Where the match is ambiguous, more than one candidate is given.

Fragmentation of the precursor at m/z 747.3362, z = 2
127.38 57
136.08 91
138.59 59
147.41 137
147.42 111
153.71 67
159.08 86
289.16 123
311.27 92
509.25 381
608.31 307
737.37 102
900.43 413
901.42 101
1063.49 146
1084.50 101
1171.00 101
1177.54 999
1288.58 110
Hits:
1) TSQGGYYEVGYGGR (0.99)
Calculated monoisotopic mass: 1492.6583 Da
Share of listed intensity explained: 75%
Cleavages seen: 7 of 13
From protein: Protein lingerer-like (LOC113503108, A0A7E5WKS7)
Position in protein: 735-748
Termini: one end was not made by the enzyme
Residues the ladder does not order: T1-Q3, G10-Y11, G12-R14
Ions assigned: 136.08 is Imm-Y, 289.16 is y3, 509.25 is y5, 608.31 is y6, 737.37 is y7, 900.43 is y8, 1063.49 is y9, 1177.54 is y11, 1288.58 is y12-NH3

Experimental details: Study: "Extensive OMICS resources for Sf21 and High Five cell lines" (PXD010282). The study covers Spodoptera frugiperda and Trichoplusia ni. Conditions of this sample: strain: High Five; material: cells; extract: tryptic peptides, high pH reversed-phase prefractionated; method: MaxQuant Andromeda peak list, HCD FTMS. Cleavage enzyme: trypsin. The peak lists were processed by MaxQuant, which moves fragments of known charge to their 1+ m/z.